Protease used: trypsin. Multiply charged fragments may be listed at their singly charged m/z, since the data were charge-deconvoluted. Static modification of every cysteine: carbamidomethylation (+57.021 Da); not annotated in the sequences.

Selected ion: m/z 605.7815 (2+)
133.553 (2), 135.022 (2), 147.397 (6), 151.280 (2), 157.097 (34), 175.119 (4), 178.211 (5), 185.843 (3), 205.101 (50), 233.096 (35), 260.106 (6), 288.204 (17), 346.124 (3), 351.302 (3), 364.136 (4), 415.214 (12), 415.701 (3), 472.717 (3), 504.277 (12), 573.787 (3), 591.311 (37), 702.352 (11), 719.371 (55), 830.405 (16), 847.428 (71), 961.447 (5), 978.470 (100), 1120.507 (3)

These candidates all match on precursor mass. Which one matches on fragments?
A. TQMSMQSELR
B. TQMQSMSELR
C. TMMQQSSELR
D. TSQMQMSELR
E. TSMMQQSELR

Chosen: C (TMMQQSSELR).

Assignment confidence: very strong, 99%
Marked peaks:
y1	175.119
y2	288.204
y4	504.277
y5	591.311
y6	719.371
y7	847.428
y8	978.470
b2	233.096
b3	364.136
y7-NH3	830.405
y7-H2O++	415.214
y7-NH3++	415.701
y8-NH3	961.447
b3-H2O	346.124
a2	205.101
internal MQ	260.106